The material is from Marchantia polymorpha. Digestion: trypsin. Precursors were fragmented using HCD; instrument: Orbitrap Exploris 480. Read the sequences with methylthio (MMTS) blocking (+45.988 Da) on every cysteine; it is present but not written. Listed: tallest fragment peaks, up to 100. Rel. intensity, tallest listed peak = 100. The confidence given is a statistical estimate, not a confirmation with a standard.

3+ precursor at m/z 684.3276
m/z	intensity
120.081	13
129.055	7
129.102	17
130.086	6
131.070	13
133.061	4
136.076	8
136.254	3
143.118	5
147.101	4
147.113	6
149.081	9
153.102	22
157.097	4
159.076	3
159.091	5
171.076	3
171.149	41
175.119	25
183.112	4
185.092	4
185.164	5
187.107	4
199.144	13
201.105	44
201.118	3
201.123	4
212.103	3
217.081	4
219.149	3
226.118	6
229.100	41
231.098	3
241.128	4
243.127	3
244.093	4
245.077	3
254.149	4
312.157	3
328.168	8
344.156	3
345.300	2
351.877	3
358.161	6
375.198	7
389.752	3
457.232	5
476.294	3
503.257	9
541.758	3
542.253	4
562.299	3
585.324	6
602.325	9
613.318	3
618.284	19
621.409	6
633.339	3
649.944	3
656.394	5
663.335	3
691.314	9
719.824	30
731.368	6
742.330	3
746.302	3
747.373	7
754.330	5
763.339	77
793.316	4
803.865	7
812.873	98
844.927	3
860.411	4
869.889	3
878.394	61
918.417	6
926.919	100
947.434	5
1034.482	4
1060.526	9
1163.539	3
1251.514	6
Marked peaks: y1 +R at 175.119 | y3 +AE at 375.198 | y4 +Q at 503.257 | y5 +V at 602.325 | y6 +E at 731.368 | y7 +E at 860.411 | y8 +S at 947.434 | y9 +L at 1060.526 | y12++ +PSD(+21.98) at 691.314 | y13++ +G at 719.824 | y14++ +S at 763.339 | y15++ +V at 812.873 | y16++ +M at 878.394 | y17++ +P at 926.919 | y17+++ at 618.284 | b2 +VV at 199.144 | y4-H2O++ at 243.127 | y14-H2O++ at 754.330 | y15-H2O++ at 803.865 | y16-NH3++ at 869.889 | a2 at 171.149 | internal PS-CO at 157.097 | internal LS-H2O at 183.112 | internal PS at 185.092 | internal VS at 187.107 | internal PM-CO at 201.105 | internal LS at 201.123 | internal SE at 217.081 | internal PM at 229.100 | internal VPM at 328.168 | internal EEV at 358.161
Leading candidate: VVPMVSGPSDLSEEVQAER with a sodium ion in place of a proton (+21.982 Da) (unlocalised)
Confidence in the match: 90%
Protein: non-specific serine/threonine protein kinase (AXG93_2587s1380, A0A176WSA1)